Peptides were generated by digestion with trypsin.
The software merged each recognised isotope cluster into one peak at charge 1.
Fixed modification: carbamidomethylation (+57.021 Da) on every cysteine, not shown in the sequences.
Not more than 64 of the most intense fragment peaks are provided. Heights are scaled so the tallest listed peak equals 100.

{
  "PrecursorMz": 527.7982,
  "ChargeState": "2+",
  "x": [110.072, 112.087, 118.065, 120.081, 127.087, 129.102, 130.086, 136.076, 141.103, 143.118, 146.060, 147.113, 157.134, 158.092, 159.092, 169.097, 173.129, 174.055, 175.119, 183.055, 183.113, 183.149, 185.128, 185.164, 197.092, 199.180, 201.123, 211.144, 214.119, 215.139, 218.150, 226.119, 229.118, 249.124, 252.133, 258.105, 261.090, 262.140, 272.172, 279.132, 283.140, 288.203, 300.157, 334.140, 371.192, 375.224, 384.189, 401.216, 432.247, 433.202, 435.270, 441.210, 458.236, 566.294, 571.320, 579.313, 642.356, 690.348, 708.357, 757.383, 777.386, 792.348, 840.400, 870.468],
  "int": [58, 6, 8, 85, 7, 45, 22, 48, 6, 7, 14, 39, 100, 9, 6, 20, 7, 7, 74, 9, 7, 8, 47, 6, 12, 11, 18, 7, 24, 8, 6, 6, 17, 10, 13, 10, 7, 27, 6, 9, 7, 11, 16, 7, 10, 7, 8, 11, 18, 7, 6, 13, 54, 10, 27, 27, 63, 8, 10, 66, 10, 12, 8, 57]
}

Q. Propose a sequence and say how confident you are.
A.
* AIIN(+0.98)ALGPER - 99%

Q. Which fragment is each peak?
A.
175.12,y1
401.22,y3
458.24,y4
571.32,y5
642.36,y6
757.38,y7
870.47,y8
185.13,b2
158.09,y1-NH3
384.19,y3-NH3
441.21,y4-NH3
157.13,a2
201.12,internal IN(+0.98)-CO
229.12,internal IN(+0.98)
300.16,internal IN(+0.98)A
112.09,imm R-NH3